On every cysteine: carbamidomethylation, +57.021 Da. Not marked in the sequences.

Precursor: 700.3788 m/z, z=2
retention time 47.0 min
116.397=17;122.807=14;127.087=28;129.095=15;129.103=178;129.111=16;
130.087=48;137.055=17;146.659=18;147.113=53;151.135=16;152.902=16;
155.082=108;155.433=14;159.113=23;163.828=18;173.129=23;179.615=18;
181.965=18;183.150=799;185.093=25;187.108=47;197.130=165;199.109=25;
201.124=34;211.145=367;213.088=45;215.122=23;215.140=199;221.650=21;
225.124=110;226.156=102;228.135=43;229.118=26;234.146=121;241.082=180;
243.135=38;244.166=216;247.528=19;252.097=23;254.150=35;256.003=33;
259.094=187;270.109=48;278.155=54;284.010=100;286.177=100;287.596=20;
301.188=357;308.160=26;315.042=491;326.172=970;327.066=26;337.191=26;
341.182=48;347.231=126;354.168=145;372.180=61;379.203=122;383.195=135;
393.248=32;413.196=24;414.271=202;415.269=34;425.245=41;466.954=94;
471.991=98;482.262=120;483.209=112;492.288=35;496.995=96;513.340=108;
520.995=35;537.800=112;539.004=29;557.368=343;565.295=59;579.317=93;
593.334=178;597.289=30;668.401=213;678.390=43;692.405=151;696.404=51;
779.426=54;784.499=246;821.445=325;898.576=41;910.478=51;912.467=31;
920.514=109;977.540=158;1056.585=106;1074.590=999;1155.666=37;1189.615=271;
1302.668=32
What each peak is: 127.087 = int(PG-CO), 129.103 = y(1)-H2O, 130.087 = y(1)-NH3, 147.113 = y(1), 155.082 = int(PG), 173.129 = int(VT-CO), 183.150 = a(2), 185.093 = int(DP-CO), 197.130 = int(TL-H2O), 201.124 = int(VT), 211.145 = b(2), 213.088 = int(DP), 215.140 = int(TL), 229.118 = int(LD), 254.150 = int(PGV), 270.109 = int(DPG), 278.155 = y(2), 308.160 = b(3)-H2O, 326.172 = b(3), 379.203 = y(3), 383.195 = int(LDPG), 482.262 = int(PGVEV), 492.288 = y(4), 537.800 = y(10)++, 579.317 = b(6), 593.334 = y(5), 692.405 = y(6), 821.445 = y(7), 920.514 = y(8), 977.540 = y(9), 1056.585 = y(10)-H2O, 1074.590 = y(10), 1189.615 = y(11)
Rank 1: PLDPGVEVTLTMK
P(correct): 0.99
Alternatives: none
PTMs: none | Formula: C62H106N14O20S | Theoretical neutral mass: 1398.7429 Da | Mass error: +0.1 ppm | Backbone bonds with an ion: 11 of 12 | Protein match: Protein-arginine deiminase type-4 (PADI4, Q9UM07) | Taxon: Homo sapiens | Stretches of unproven order: P1-L2

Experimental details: The sample material stems from Homo sapiens. Fragmentation by HCD.